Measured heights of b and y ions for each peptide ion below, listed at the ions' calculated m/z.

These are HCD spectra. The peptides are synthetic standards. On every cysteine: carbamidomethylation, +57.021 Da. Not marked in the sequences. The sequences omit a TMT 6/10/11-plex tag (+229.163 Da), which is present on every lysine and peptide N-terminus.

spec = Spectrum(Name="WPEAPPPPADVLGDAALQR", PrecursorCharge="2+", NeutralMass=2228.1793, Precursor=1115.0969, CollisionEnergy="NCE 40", mz=[175.12, 303.18, 416.25, 487.30, 558.34, 613.33, 642.34, 661.86, 710.38, 713.38, 730.38, 810.43, 843.47, 907.49, 942.54, 1057.56, 1225.65, 1322.71, 1419.76, 1499.81, 1516.81, 1587.85, 1813.94], abundance=[36, 4, 100, 14, 99, 6, 66, 18, 10, 42, 15, 11, 13, 7, 60, 6, 15, 31, 29, 8, 40, 13, 19], ann=["y(1)+", "y(2)+", "b(1)+", "y(4)+", "y(5)+", "y(12)++", "b(3)+", "y(13)++", "y(14)++", "b(4)+", "y(7)+", "b(5)+", "y(8)+", "b(6)+", "y(9)+", "y(10)+", "y(12)+", "y(13)+", "y(14)+", "b(12)+", "y(15)+", "y(16)+", "y(18)+"])

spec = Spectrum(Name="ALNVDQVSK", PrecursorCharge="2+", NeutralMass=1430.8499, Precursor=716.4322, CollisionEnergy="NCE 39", mz=[301.21, 376.28, 414.29, 463.31, 528.33, 562.38, 627.40, 690.43, 742.43, 805.46, 870.49, 904.53, 969.56, 1018.57, 1056.59, 1131.66], abundance=[100, 47, 52, 75, 81, 30, 25, 61, 90, 35, 42, 16, 22, 19, 5, 12], ann=["b(1)+", "y(1)+", "b(2)+", "y(2)+", "b(3)+", "y(3)+", "b(4)+", "y(4)+", "b(5)+", "y(5)+", "b(6)+", "y(6)+", "b(7)+", "y(7)+", "b(8)+", "y(8)+"])

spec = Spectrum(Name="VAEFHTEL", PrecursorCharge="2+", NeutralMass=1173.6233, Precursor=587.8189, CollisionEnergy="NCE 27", mz=[261.14, 329.24, 362.19, 400.28, 407.23, 457.75, 499.25, 522.27, 529.32, 646.32, 676.39, 813.45, 914.49], abundance=[2, 3, 12, 1, 59, 77, 10, 100, 24, 6, 30, 19, 2], ann=["y(2)+", "b(1)+", "y(3)+", "b(2)+", "b(5)++", "b(6)++", "y(4)+", "b(7)++", "b(3)+", "y(5)+", "b(4)+", "b(5)+", "b(6)+"])

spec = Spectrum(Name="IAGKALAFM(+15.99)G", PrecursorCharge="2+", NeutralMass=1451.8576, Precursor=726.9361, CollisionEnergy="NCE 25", mz=[223.07, 343.25, 370.14, 414.29, 441.18, 450.31, 506.85, 542.37, 554.26, 555.81, 615.90, 689.42, 828.57, 899.61, 1039.58, 1083.73, 1110.62, 1230.80], abundance=[15, 44, 19, 20, 7, 12, 54, 69, 3, 3, 99, 100, 5, 3, 6, 8, 16, 5], ann=["y(2)+", "b(1)+", "y(3)+", "b(2)+", "y(4)+", "b(5)++", "b(6)++", "b(7)++", "y(5)+", "y(9)++", "b(8)++", "b(9)++", "b(4)+", "b(5)+", "y(8)+", "b(7)+", "y(9)+", "b(8)+"])

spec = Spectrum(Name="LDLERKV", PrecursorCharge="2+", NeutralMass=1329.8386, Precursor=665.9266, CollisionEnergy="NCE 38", mz=[118.09, 343.25, 428.76, 437.29, 458.28, 475.34, 494.80, 571.37, 607.39, 631.45, 700.41, 760.49, 856.51, 873.57, 988.60], abundance=[2, 31, 6, 100, 87, 26, 16, 11, 30, 31, 31, 7, 26, 53, 19], ann=["y(1)+", "b(1)+", "b(5)++", "y(5)++", "b(2)+", "y(2)+", "y(6)++", "b(3)+", "b(6)++", "y(3)+", "b(4)+", "y(4)+", "b(5)+", "y(5)+", "y(6)+"])

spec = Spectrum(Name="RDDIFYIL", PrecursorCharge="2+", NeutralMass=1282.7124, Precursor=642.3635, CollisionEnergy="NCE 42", mz=[132.10, 245.19, 365.21, 386.27, 438.74, 501.30, 520.27, 616.33, 729.41, 876.48, 1039.54], abundance=[8, 14, 47, 11, 100, 8, 33, 61, 28, 47, 17], ann=["y(1)+", "y(2)+", "b(4)++", "b(1)+", "b(5)++", "b(2)+", "b(6)++", "b(3)+", "b(4)+", "b(5)+", "b(6)+"])

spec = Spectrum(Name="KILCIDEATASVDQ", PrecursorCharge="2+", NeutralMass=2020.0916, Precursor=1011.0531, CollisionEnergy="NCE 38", mz=[147.08, 262.10, 361.17, 448.20, 587.43, 665.89, 700.51, 701.41, 751.94, 787.45, 813.60, 830.97, 938.02, 973.63, 1086.71, 1201.74, 1330.78, 1401.82, 1502.87, 1573.90], abundance=[16, 29, 2, 2, 25, 100, 12, 80, 39, 12, 11, 7, 3, 9, 6, 17, 9, 7, 3, 1], ann=["y(1)+", "y(2)+", "y(3)+", "y(4)+", "b(1)+", "b(7)++", "b(2)+", "b(8)++", "b(9)++", "b(10)++", "b(3)+", "b(11)++", "b(13)++", "b(4)+", "b(5)+", "b(6)+", "b(7)+", "b(8)+", "b(9)+", "b(10)+"])

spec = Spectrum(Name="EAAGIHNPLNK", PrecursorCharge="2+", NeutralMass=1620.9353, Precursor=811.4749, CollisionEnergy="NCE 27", mz=[359.21, 376.28, 430.25, 490.32, 501.29, 558.31, 596.85, 632.37, 671.39, 700.46, 808.45, 814.50, 922.49, 951.56, 1121.66, 1192.70, 1246.67, 1263.74], abundance=[22, 44, 21, 23, 27, 18, 11, 21, 64, 100, 39, 52, 78, 48, 14, 10, 18, 20], ann=["b(1)+", "y(1)+", "b(2)+", "y(2)+", "b(3)+", "b(4)+", "y(9)++", "y(10)++", "b(5)+", "y(4)+", "b(6)+", "y(5)+", "b(7)+", "y(6)+", "y(8)+", "y(9)+", "b(10)+", "y(10)+"])

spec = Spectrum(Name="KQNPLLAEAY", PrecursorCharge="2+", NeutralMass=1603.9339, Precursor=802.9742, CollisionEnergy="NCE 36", mz=[182.08, 253.12, 520.34, 576.88, 587.43, 612.40, 676.92, 712.44, 715.49, 829.53, 926.58, 1039.67, 1152.75, 1223.79], abundance=[6, 4, 100, 70, 5, 43, 35, 7, 4, 16, 2, 7, 4, 2], ann=["y(1)+", "y(2)+", "b(5)++", "b(6)++", "b(1)+", "b(7)++", "b(8)++", "b(9)++", "b(2)+", "b(3)+", "b(4)+", "b(5)+", "b(6)+", "b(7)+"])

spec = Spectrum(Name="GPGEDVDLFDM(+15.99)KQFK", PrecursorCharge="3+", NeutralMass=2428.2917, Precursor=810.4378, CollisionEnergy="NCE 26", mz=[287.19, 376.28, 504.83, 523.34, 570.31, 578.35, 635.87, 651.40, 685.34, 709.40, 765.94, 823.45, 872.99, 889.96, 899.43, 930.50, 953.98, 1008.66, 1012.51, 1027.52, 1072.06, 1159.58, 1274.61], abundance=[13, 13, 5, 7, 7, 100, 7, 6, 24, 5, 59, 3, 24, 7, 35, 6, 7, 1, 5, 7, 10, 2, 31], ann=["b(1)+", "y(1)+", "y(4)++", "y(2)+", "b(4)+", "y(5)++", "y(6)++", "y(3)+", "b(5)+", "y(7)++", "y(8)++", "y(9)++", "y(10)++", "b(12)++", "b(7)+", "y(11)++", "b(13)++", "y(4)+", "b(8)+", "b(14)++", "y(14)++", "b(9)+", "b(10)+"])

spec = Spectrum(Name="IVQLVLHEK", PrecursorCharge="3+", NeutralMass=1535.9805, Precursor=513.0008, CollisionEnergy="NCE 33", mz=[321.69, 343.25, 376.28, 378.23, 427.77, 442.32, 484.31, 505.32, 516.84, 570.38, 581.36, 597.87, 642.38, 683.47, 755.46, 782.53, 854.53, 895.62], abundance=[100, 6, 38, 33, 6, 9, 2, 90, 18, 44, 10, 3, 69, 64, 30, 50, 4, 29], ann=["y(3)++", "b(1)+", "y(1)+", "y(4)++", "y(5)++", "b(2)+", "y(6)++", "y(2)+", "b(7)++", "b(3)+", "b(8)++", "y(8)++", "y(3)+", "b(4)+", "y(4)+", "b(5)+", "y(5)+", "b(6)+"])

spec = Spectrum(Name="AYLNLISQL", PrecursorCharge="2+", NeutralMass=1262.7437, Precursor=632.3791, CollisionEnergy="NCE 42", mz=[132.10, 260.16, 301.21, 347.19, 464.27, 577.35, 691.40, 804.48, 917.57], abundance=[3, 2, 13, 2, 29, 30, 100, 29, 3], ann=["y(1)+", "y(2)+", "b(1)+", "y(3)+", "b(2)+", "b(3)+", "b(4)+", "b(5)+", "b(6)+"])

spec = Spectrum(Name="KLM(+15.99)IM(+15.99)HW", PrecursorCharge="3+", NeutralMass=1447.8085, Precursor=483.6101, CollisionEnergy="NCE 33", mz=[205.10, 294.22, 342.16, 350.76, 424.28, 480.82, 489.19, 554.34, 587.43, 622.87, 960.63], abundance=[61, 10, 47, 19, 64, 100, 3, 71, 3, 24, 2], ann=["y(1)+", "b(1)++", "y(2)+", "b(2)++", "b(3)++", "b(4)++", "y(3)+", "b(5)++", "b(1)+", "b(6)++", "b(4)+"])